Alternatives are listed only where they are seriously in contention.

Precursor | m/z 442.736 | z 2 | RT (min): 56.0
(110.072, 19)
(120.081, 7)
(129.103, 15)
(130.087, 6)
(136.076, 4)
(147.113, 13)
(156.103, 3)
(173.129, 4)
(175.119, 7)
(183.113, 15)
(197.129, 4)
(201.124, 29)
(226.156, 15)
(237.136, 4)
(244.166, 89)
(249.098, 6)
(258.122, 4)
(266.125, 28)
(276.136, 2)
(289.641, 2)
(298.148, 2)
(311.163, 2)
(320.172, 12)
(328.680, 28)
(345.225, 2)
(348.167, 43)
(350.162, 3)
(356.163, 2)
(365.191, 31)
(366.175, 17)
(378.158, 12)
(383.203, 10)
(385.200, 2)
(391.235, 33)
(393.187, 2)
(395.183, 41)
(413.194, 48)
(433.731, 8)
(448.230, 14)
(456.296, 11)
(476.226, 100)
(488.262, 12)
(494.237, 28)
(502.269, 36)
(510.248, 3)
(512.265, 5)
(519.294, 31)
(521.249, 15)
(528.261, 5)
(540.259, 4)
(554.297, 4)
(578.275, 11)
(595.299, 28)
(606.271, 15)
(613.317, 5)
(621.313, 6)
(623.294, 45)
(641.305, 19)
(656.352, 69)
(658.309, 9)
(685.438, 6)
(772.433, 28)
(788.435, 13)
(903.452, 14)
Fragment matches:
147.113: y1
244.166: y2
391.235: y3
519.294: y4
656.352: y5
328.680: y5++
366.175: b3
494.237: b4
641.305: b5
129.103: y1-H2O
130.087: y1-NH3
226.156: y2-H2O
502.269: y4-NH3
348.167: b3-H2O
476.226: b4-H2O
623.294: b5-H2O
201.124: a2
433.731: p-H2O++
237.136: internal-VH
266.125: internal-HQ
276.136: internal-QF
365.191: internal-VHQ
413.194: internal-HQF
510.248: internal-HQFP
512.265: internal-VHQF
110.072: immonium H
120.081: immonium F
Peptide matches: {"EVHQFPK": "98%"}
Modifications: none
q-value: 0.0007
Precursor neutral mass: 883.457 Da
Peptide ends: one end was not made by the enzyme

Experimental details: Organisms in this study: Homo sapiens and Toxoplasma gondii RH. Conditions of this sample: strain: RH AP2XII-1 mAID / AP2XI-2 mAID; material: infected human foreskin fibroblast cells; genotype: AP2XII-1 and AP2XI-2 conditional double knockdown (auxin-inducible degron); treatment: indole-3-acetic acid (AP2 depletion); time: 48 h; medium: DMEM with 10% fetal bovine serum. The proteins were cleaved with trypsin. Acquired on Q Exactive HF.